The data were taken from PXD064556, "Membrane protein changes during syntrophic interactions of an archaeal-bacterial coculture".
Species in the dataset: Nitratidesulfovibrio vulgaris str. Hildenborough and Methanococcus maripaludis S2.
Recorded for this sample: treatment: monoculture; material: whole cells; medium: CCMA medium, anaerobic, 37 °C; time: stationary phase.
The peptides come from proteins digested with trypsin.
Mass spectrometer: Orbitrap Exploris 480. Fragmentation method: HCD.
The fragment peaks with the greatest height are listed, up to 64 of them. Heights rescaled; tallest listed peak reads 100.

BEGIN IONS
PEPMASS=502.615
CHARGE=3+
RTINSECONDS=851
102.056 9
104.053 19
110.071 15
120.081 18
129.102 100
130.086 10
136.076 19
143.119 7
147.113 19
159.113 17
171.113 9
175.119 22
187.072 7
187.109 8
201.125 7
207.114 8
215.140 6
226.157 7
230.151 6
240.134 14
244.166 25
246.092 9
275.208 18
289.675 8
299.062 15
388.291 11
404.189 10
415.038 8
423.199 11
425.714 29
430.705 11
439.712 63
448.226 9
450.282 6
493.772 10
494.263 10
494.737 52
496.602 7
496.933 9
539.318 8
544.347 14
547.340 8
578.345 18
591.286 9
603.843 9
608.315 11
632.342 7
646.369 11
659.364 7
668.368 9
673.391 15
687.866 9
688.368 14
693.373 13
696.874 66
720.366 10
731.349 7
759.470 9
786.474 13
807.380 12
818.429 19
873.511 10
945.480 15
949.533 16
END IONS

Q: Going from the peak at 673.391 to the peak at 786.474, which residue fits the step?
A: Measured gap 113.083 versus residue mass 113.084: a match to leucine or isoleucine (L/I).

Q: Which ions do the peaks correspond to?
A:
* 147.11 = y1
* 244.17 = y2
* 544.35 = y5
* 673.39 = y6
* 786.47 = y7
* 949.53 = y8
* 539.32 = y9++
* 603.84 = y10++
* 668.37 = y11++
* 696.87 = y12++
* 171.11 = b2
* 129.10 = y1-H2O
* 130.09 = y1-NH3
* 226.16 = y2-H2O
* 659.36 = y11-H2O++
* 687.87 = y12-H2O++
* 688.37 = y12-NH3++
* 143.12 = a2
* 496.93 = parent-NH3+++
* 102.06 = imm E
* 136.08 = imm Y

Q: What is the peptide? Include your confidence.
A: IGEEKYLEATKPK
Confidence: high, 99%

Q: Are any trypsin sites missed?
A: 1 skipped, after K5.